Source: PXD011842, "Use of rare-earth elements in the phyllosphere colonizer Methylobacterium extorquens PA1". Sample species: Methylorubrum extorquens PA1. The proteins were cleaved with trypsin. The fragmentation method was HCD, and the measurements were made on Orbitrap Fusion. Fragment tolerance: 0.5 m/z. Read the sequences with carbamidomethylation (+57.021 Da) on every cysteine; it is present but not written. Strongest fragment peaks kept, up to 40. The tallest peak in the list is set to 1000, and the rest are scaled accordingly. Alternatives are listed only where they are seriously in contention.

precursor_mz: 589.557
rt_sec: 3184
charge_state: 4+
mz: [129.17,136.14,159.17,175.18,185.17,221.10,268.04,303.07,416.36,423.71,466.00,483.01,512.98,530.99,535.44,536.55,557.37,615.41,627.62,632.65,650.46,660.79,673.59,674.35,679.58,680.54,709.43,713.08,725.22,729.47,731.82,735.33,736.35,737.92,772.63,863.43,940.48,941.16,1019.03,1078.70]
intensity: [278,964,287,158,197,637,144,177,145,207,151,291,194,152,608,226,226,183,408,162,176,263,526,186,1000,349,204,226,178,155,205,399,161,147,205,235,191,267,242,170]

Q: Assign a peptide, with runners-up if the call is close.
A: YGVGVGRPGFTWGGTQTVTMKR, 99%

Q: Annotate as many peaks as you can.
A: imm(Y) = 136.14, imm(W) = 159.17, y(1) = 175.18, b(2) = 221.10, y(4)^2 = 268.04, y(2) = 303.07, y(3)-18 or y(11)-18^3 = 416.36, y(8)^2 = 483.01, y(4) = 535.44, y(4) M+1 = 536.55, y(17)^3 = 627.62, y(11)^2 = 632.65, y(19)^3 = 679.58, y(6) = 735.33, y(6) M+1 = 736.35, b(15)-18^2 = 737.92, y(7) = 863.43, y(17)^2 = 940.48, y(10) = 1078.70

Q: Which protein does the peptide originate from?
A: L,D-transpeptidase (KEC54_14920, A0A2N9AQX6), residues 115 to 136.